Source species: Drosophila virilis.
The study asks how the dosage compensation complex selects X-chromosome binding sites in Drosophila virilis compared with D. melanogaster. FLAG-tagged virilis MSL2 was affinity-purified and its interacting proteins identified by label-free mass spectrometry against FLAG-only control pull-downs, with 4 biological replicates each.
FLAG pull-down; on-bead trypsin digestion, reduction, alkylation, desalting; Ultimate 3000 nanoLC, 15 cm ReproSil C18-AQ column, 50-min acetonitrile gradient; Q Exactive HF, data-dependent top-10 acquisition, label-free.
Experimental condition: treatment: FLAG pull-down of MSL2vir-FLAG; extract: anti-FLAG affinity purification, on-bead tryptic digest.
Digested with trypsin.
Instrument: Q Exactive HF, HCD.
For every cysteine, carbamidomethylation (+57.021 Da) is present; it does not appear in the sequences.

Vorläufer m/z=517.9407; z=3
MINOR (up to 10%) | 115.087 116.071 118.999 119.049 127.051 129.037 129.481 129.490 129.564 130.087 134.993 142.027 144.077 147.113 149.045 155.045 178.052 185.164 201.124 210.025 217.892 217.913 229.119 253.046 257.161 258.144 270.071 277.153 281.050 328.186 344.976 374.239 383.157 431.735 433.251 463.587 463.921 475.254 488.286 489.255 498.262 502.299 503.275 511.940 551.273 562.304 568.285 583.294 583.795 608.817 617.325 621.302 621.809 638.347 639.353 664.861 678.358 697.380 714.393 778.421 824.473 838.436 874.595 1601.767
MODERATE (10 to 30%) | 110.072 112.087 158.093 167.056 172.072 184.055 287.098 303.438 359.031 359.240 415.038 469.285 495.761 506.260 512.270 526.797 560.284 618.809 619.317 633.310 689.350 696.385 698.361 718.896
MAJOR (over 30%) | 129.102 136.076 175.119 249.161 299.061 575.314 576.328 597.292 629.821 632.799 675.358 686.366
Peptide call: YLREQMRSEALR
Assignment confidence: confident, 99%
Calculated monoisotopic mass: 1550.7987 Da
Precursor error: +1.0 ppm
Share of listed intensity explained: 46%
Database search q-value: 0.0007
Organism: Drosophila virilis
Precursor neutral mass: 1550.800 Da
Order taken from the database: M6-R7
What each peak is: 112.087 immonium R-NH3 | 136.076 immonium Y | 158.093 y1-NH3 | 175.119 y1 | 249.161 a2 | 277.153 b2 | 359.240 y3 | 431.735 y7(2+) | 433.251 b3 | 463.587 y11(3+) | 463.921 y11(3+) 13C | 488.286 y4 | 489.255 b7(2+) | 495.761 y8(2+) | 511.940 p-H2O(3+) | 512.270 p-NH3(3+) | 551.273 y9-H2O(2+) | 560.284 y9(2+) | 562.304 b4 | 575.314 y5 | 597.292 b9(2+) | 629.821 y10-NH3(2+) | 632.799 b10(2+) | 686.366 y11-NH3(2+) | 689.350 b11(2+) | 714.393 y6-NH3
Another precursor seems to contribute: NGDIVDIKGHGAVQK/3 at m/z 517.61, with 147.113 y1 | 172.072 b2 | 287.098 b3 | 374.239 y3 | 502.299 y5 | 824.473 y8